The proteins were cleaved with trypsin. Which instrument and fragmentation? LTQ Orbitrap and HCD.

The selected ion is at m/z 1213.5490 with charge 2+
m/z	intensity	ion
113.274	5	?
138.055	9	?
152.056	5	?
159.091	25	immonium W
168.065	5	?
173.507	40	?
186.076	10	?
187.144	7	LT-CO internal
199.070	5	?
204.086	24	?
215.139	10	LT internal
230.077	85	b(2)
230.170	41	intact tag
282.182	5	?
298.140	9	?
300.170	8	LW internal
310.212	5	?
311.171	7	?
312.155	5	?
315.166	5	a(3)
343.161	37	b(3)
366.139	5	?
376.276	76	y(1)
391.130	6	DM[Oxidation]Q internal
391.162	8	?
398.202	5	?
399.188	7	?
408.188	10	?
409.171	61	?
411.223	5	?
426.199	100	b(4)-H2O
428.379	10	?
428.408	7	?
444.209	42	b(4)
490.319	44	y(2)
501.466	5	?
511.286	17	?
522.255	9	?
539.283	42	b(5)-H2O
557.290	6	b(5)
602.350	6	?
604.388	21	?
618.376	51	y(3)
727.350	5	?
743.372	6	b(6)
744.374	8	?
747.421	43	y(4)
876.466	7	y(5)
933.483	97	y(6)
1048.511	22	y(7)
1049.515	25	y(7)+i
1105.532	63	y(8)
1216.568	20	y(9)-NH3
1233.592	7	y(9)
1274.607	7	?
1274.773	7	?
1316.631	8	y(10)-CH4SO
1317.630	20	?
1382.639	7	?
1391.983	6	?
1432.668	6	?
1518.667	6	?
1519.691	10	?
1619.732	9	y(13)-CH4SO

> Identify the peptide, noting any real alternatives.
1. DNLTLWTSDM[Oxidation]QGDGEEQNK[TMT6plex], very high

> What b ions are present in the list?
b2, b3, b4, b5 and b6.

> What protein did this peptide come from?
14-3-3 protein epsilon (YWHAE, P62258), residues 226 to 244.

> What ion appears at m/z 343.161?
The ion b(3) accounts for m/z 343.161: the first 3 residues (DNL), charge 1+.